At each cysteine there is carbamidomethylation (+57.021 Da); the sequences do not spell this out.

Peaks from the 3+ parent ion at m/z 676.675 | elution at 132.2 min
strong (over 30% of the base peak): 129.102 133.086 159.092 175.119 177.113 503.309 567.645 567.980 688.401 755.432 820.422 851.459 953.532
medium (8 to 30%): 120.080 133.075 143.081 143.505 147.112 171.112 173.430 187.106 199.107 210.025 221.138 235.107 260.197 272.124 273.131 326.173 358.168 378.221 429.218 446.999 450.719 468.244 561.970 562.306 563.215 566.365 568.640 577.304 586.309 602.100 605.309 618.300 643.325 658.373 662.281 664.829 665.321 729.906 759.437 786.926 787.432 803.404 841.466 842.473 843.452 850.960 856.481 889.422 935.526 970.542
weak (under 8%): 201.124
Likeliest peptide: VGDFGDAINWPTPGEIAHK[Label:2H(4)] (0.90)
Mods: a SILAC label on K19 | Formula: C92H130[2H]4N24O28 | Intensity explained: 27% | Bond coverage: 6 of 18 | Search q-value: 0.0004 | Organism: Homo sapiens | Measured neutral mass: 2027.003 Da | Stretches of unproven order: V1-D3, F4-A7, I8-W10, G14-K19
Interpreted peaks:
658.373	y6
755.432	y7
378.221	y7++
856.481	y8
953.532	y9
272.124	b3
662.281	b7
935.526	y9-H2O
129.102	a2
468.244	internal-PGEIA
120.080	F immonium
159.092	W immonium

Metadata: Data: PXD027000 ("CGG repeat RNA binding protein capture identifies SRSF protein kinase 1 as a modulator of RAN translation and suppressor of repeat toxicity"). The sample was prepared from Homo sapiens. Experimental condition: strain: HEK293T; material: cells; extract: FLAG pull-down of PP7-tagged RNA. The peptides come from proteins digested with trypsin. MS2 spectra: HCD, acquired on Orbitrap Fusion.